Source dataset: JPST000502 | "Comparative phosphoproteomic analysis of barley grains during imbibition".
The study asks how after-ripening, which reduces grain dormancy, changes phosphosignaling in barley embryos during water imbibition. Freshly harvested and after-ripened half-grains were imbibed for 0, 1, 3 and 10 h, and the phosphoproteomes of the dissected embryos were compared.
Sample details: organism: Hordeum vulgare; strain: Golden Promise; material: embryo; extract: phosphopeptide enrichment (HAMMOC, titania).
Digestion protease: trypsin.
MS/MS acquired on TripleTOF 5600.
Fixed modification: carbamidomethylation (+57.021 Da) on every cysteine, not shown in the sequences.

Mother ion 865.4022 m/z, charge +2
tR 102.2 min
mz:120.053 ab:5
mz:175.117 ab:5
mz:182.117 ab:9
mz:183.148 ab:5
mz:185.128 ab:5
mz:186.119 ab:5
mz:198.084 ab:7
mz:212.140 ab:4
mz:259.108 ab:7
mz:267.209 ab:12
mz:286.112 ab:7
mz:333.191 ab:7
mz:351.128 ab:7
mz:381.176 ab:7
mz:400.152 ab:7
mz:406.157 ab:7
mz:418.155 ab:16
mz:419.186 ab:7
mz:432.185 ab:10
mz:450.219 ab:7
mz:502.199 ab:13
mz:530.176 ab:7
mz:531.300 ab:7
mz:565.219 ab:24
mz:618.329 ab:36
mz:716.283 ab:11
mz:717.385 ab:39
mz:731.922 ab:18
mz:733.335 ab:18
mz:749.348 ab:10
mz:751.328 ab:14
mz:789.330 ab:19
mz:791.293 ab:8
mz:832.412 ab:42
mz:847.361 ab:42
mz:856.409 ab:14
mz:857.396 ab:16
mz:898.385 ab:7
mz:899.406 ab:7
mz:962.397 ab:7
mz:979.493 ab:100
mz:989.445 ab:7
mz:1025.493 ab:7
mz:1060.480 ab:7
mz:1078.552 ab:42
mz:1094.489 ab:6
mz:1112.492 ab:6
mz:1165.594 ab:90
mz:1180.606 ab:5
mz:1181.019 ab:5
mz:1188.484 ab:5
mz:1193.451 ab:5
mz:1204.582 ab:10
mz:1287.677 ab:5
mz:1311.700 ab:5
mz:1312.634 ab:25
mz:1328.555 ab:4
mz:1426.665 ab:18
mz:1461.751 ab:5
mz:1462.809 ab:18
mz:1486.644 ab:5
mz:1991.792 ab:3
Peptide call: DSTNFSVFDVSENLR
Confidence: secure, 99%
Chemical formula: C74H112N20O28
Mass error: -3.3 ppm
Explained intensity: 54%
Bond coverage: 9 of 14
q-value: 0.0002
Residues the ladder does not order: D1-N4, S11-E12, N13-L14
Assignments:
175.117,y1
618.329,y5
717.385,y6
832.412,y7
979.493,y8
1078.552,y9
1165.594,y10
1312.634,y11
418.155,b4
565.219,b5
751.328,b7
898.385,b8
1112.492,b10
1328.555,b12
400.152,b4-H2O
1094.489,b10-H2O
856.409,p-H2O++